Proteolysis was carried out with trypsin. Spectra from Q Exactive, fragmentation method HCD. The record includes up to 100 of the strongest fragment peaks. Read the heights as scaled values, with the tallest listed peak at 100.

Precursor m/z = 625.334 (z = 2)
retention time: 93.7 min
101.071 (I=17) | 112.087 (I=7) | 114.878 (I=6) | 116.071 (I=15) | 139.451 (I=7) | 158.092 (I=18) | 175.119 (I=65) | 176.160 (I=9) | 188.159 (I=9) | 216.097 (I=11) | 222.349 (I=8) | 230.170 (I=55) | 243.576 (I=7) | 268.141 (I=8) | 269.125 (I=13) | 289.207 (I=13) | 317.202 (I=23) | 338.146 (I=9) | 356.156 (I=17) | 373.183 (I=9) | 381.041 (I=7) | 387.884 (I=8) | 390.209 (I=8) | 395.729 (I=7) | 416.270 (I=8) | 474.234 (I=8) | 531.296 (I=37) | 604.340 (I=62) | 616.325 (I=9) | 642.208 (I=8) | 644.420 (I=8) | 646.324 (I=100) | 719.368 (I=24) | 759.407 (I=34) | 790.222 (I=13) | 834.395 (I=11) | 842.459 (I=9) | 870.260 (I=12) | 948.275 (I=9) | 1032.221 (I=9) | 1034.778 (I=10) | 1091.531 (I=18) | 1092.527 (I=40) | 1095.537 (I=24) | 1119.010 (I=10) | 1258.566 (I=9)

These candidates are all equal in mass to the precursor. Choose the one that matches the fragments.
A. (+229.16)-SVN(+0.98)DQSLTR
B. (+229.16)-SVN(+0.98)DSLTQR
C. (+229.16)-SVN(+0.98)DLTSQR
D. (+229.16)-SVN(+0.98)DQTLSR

Answer C: (+229.16)-SVN(+0.98)DLTSQR. b and y ions with a match: 8 for A, 8 for B, 10 for C and 8 for D.

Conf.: confident
Peak labels: 646.324 b4+, 175.119 y1+, 604.340 y5+, 230.170 whole tag, 531.296 b3+, 759.407 b5+, 719.368 y6+, 317.202 b1+, 158.092 y1-NH3+, 101.071 Imm-Q, 289.207 a1+, 216.097 internal SQ, 834.395 y7+, 373.183 y3-NH3+, 616.325 parent-H2O++, 390.209 y3+, 474.234 y4-NH3+, 416.270 b2+, 112.087 Imm-R-NH3